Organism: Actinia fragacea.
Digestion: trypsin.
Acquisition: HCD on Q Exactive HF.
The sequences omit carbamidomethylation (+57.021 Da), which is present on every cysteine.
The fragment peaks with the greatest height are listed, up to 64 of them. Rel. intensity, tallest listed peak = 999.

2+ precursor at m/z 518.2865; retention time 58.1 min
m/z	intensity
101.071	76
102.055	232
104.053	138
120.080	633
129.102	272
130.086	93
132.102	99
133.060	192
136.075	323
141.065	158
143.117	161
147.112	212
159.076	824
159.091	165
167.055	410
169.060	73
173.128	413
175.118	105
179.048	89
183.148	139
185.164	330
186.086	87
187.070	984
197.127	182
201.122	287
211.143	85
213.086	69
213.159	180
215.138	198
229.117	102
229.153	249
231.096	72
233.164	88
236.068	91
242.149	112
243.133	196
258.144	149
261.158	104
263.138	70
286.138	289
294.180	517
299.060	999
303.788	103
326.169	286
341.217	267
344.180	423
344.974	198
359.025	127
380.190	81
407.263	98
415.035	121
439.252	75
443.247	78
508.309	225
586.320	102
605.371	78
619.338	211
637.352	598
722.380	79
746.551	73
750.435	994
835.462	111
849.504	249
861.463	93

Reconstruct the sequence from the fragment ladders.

The precursor m/z of 518.2865 at charge 2+ translates to a neutral mass of 1034.558 Da.

y series, read from the C-terminus, starting from water plus a proton (19.018):
y1 147.112: +128.094 = K
y2 294.180: +147.068 = F
y3 407.263: +113.083 = L/I
y4 508.309: +101.046 = T
y5 637.352: +129.043 = E
y6 750.435: +113.083 = L/I
y7 849.504: +99.069 = V
Subtracting the last y ion from MH+: 186.06 = a gap, perhaps W, or A + D, or E + G

b ladder from the N-terminus, baseline proton = 1.007:
b ion 187.070: +186.063 = a gap, perhaps W, or A + D, or E + G
b ion 286.138: +99.068 = V

Together the steps give <186.063>VLETLFK, with each open stretch written as its mass. Each L may be isoleucine.

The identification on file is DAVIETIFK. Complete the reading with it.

186.063: DA, 186.064 by calculation
The whole peptide comes to 1034.565 Da, against 1034.558 measured.

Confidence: 0.99
Annotation: 102.055 = imm E; 120.080 = imm F; 129.102 = y1-H2O; 130.086 = y1-NH3; 147.112 = y1; 159.076 = a2; 169.060 = b2-H2O; 185.164 = VI-CO internal; 187.070 = b2; 197.127 = TI-H2O internal; 213.086 = ET-H2O internal; 213.159 = VI internal; 215.138 = TI internal; 231.096 = ET internal; 233.164 = IF-CO internal; 243.133 = IE internal; 258.144 = a3; 261.158 = IF internal; 286.138 = b3; 294.180 = y2; 326.169 = IET-H2O internal; 344.180 = IET internal; 407.263 = y3; 443.247 = VIET internal; 508.309 = y4; 619.338 = y5-H2O; 637.352 = y5; 750.435 = y6; 849.504 = y7